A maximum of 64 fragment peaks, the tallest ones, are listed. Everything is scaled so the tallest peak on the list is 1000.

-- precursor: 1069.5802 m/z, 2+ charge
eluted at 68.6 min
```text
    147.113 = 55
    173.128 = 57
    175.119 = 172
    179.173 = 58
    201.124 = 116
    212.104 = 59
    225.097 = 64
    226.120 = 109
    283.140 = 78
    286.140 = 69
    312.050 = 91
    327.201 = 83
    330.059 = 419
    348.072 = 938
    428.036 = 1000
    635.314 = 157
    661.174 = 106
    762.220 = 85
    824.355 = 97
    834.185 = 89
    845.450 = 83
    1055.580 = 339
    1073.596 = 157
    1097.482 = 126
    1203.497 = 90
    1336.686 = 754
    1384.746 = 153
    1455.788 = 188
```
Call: EAQQLLALESPLPLPAYER
Match confidence: 0.90
Mods: none | Formula: C97H156N24O30 | Precursor error: +1.8 ppm | Matched intensity: 19% | Cleavages seen: 6 of 18 | Precursor neutral mass: 2137.146 Da
Peak annotations:
- y1, 175.119
- y5, 635.314
- y7, 845.450
- y9, 1055.580
- y12, 1384.746
- y13, 1455.788

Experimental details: Digestion: trypsin.